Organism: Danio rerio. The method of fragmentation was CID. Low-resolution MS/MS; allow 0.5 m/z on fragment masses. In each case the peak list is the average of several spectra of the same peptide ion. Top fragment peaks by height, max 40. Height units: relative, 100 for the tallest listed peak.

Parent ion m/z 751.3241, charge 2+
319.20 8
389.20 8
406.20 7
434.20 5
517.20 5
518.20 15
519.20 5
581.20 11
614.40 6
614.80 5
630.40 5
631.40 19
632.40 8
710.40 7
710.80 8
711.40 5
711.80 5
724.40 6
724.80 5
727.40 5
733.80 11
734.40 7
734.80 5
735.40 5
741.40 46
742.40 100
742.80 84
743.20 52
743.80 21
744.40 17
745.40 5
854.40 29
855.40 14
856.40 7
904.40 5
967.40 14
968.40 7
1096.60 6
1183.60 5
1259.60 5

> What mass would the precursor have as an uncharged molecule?
Multiplying (m/z − 1.00728) by 2 gives a neutral mass of 1500.634 Da.

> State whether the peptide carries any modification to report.
Yes. On the peptide: carbamidomethylation on C7 and oxidation on M8.

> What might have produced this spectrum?
  QNYELLC(cam)M(ox)DGSR - confident, 99%

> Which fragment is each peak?
  742.40 precursor-H2O++
  741.40 y6
  854.40 y7
  631.40 b5-NH3
  518.20 b4-NH3
  967.40 y8
  855.40 y7 iso1
  581.20 y5
  319.20 y3
  632.40 b5-NH3 iso1
  389.20 b3-NH3
  406.20 b3
  968.40 y8 iso1
  1096.60 y9
  724.40 y6-NH3
  434.20 y4
  1259.60 y10
  517.20 b4-H2O
  519.20 b4-NH3 iso1
  904.40 b7-NH3
  1183.60 b9